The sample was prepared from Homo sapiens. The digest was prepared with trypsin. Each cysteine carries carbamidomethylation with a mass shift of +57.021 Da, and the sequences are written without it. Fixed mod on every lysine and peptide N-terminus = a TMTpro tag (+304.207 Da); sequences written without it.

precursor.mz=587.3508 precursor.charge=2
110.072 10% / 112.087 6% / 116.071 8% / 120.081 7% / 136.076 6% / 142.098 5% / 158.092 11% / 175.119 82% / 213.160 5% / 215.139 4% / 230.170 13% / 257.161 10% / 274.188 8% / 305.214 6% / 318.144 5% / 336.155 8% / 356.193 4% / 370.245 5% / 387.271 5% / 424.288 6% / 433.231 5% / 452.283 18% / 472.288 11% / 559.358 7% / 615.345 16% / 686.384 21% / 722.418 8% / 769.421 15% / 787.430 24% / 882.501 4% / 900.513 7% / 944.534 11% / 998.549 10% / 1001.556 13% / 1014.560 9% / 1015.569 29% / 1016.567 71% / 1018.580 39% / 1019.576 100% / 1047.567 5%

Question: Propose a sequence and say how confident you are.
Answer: FYATLVR
Reliability: very high, 99%

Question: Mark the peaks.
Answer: 175.119 y1; 787.430 b4; 686.384 b3; 452.283 b1; 615.345 b2; 769.421 b4-18; 158.092 y1-17; 257.161 y2-17; 722.418 y6; 274.188 y2; 336.155 internal YAT; 900.513 b5; 120.081 F immonium; 559.358 y5; 424.288 a1; 305.214 tag ion; 112.087 R-17 immonium; 136.076 Y immonium; 318.144 internal YAT-18; 370.245 y3-17; 387.271 y3; 213.160 internal LV; 215.139 internal TL; 882.501 b5-18